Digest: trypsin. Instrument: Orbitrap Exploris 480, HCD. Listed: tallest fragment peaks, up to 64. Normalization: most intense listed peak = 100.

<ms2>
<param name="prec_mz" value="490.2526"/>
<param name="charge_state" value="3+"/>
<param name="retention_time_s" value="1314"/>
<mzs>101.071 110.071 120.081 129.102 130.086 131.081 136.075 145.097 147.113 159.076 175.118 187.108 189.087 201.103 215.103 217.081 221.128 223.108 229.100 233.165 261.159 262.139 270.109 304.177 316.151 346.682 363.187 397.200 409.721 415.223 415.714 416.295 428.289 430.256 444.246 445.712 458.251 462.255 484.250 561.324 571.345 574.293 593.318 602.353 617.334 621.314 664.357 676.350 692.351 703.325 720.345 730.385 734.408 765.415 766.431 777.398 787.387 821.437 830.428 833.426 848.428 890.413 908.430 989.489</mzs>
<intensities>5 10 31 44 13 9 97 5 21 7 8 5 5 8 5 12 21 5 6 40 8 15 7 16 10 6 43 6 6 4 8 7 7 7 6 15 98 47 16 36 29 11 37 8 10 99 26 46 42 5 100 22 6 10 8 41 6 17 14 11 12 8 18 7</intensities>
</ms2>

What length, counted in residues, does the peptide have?
It has 13 residues.

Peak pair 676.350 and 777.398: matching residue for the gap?
It works out to 101.048, which fits threonine (T) (residue mass 101.048).

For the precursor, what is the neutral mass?
Multiplying (m/z − 1.00728) by 3 gives a neutral mass of 1467.736 Da.

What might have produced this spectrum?
1. RFPGYATDVVTDK (99%)

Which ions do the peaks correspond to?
{"immonium F": 120.081, "y1-H2O": 129.102, "y1-NH3": 130.086, "immonium Y": 136.075, "y1": 147.113, "int DV-CO": 187.108, "int TD-CO": 189.087, "int DV": 215.103, "int TD": 217.081, "y2": 262.139, "b2": 304.177, "int TDV": 316.151, "b6(2+)": 346.682, "y3": 363.187, "b7(2+)": 397.200, "y8-H2O(2+)": 415.714, "a4": 430.256, "y4-H2O": 444.246, "b8-H2O(2+)": 445.712, "b4": 458.251, "y4": 462.255, "prec-H2O(3+)": 484.250, "y5": 561.324, "a5": 593.318, "b5": 621.314, "a6": 664.357, "y6": 676.350, "b6": 692.351, "y7": 777.398, "y8-H2O": 830.428, "y8": 848.428, "b8-H2O": 890.413, "b8": 908.430, "b9-H2O": 989.489}

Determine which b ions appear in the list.
b2, b4, b5, b6, b7 and b8.

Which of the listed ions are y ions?
y1, y2, y3, y4, y5, y6, y7 and y8.